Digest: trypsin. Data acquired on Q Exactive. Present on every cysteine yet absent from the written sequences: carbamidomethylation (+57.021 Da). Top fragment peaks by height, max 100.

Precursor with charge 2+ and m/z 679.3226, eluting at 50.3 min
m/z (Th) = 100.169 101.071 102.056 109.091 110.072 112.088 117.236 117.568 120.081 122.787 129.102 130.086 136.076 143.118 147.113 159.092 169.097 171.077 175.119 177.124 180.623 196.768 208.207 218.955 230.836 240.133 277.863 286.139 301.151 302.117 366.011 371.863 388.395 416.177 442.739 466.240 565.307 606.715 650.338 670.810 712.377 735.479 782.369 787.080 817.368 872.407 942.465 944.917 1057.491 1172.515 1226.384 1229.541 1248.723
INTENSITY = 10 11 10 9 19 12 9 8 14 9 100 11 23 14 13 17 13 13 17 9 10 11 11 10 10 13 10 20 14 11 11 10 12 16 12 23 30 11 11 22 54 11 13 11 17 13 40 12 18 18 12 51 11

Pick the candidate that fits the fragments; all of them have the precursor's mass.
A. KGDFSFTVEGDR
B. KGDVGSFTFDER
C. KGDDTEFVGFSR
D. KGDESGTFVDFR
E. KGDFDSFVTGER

It is C, KGDDTEFVGFSR.

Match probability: 99%
What each peak is: 102.056 [imm E], 112.088 [imm R-NH3], 120.081 [imm F], 169.097 [b2-NH3], 175.119 [y1], 301.151 [b3], 416.177 [b4], 466.240 [y4], 565.307 [y5], 670.810 [p-NH3 2+], 712.377 [y6], 942.465 [y8], 1057.491 [y9], 1172.515 [y10], 1229.541 [y11]